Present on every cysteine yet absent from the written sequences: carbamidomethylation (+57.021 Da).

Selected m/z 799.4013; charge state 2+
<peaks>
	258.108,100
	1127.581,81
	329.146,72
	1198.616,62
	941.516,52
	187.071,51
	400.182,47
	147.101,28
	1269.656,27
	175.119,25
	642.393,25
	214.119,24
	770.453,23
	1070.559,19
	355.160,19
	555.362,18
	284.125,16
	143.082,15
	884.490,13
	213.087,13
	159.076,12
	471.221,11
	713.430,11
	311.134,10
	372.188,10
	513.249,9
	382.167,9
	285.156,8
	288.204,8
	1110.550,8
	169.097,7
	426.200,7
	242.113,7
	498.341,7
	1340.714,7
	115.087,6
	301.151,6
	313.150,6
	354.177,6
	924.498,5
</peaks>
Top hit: DAAAAAGEGNGASGPLLR (high, 99%)
Monoisotopic mass: 1596.7856 Da
Organism: Chlamydomonas reinhardtii
Fragment ions:
mz,ion
175.12,y1
288.20,y2
498.34,y4
555.36,y5
642.39,y6
713.43,y7
770.45,y8
884.49,y9
941.52,y10
1070.56,y11
1127.58,y12
1198.62,y13
1269.66,y14
187.07,b2
258.11,b3
329.15,b4
400.18,b5
471.22,b6
924.50,y10-NH3
1110.55,y12-NH3
311.13,b4-H2O
159.08,a2
301.15,a4
372.19,a5
115.09,internal AA-CO
143.08,internal AA
214.12,internal AAA
242.11,internal SGP
285.16,internal AAAA
313.15,internal ASGP

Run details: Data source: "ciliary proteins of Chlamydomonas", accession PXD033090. Species of origin: Chlamydomonas reinhardtii. Recorded for this sample: strain: 21gr (CC-1690, mt+); genotype: wild type; material: cilia. Digestion of the proteins employed trypsin. Instrument: Q Exactive HF; fragmentation: HCD.